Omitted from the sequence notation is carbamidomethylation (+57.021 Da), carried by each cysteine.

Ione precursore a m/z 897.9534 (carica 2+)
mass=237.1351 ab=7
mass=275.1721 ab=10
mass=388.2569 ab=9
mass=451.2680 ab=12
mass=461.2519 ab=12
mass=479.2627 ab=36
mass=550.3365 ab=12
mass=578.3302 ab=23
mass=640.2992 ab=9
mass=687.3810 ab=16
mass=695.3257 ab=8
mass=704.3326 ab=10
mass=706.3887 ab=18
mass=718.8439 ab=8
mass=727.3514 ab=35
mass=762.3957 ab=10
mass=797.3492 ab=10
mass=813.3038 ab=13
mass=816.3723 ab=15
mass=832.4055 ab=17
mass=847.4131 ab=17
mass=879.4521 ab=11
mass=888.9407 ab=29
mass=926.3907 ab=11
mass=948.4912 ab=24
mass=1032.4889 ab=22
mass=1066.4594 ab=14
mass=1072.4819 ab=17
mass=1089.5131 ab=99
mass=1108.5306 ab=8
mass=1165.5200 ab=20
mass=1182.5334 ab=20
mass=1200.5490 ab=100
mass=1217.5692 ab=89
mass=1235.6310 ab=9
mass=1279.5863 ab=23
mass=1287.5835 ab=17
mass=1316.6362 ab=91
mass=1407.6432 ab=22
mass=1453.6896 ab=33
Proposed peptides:
* EIVHVQGGQCGNQIGAK - near certain
Elemental formula: C74H123N25O25S | Intensity explained: 83% | Bond coverage: 10 of 16 | Protein: Tubulin beta chain (P10878) | Measured neutral mass: 1793.892 Da
Assigned peaks: y3 (275.1721) | y4 (388.2569) | y7 (687.3810) | y8 (847.4131) | y10 (1032.4889) | y11 (1089.5131) | y12 (1217.5692) | y13 (1316.6362) | y14 (1453.6896) | y14^2 (727.3514) | b4 (479.2627) | b5 (578.3302) | b6 (706.3887) | b9 (948.4912) | b10 (1108.5306) | b12 (1279.5863) | b12^2 (640.2992) | b13 (1407.6432) | b13^2 (704.3326) | y11-NH3 (1072.4819) | y12-NH3 (1200.5490) | y14-NH3^2 (718.8439) | b4-H2O (461.2519) | b13-H2O^2 (695.3257) | a4 (451.2680) | a5 (550.3365) | prec-H2O^2 (888.9407) | int VH (237.1351)

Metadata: The study covers Homo sapiens and Toxoplasma gondii RH. Digestion of the proteins employed trypsin. Instrument used: Q Exactive HF.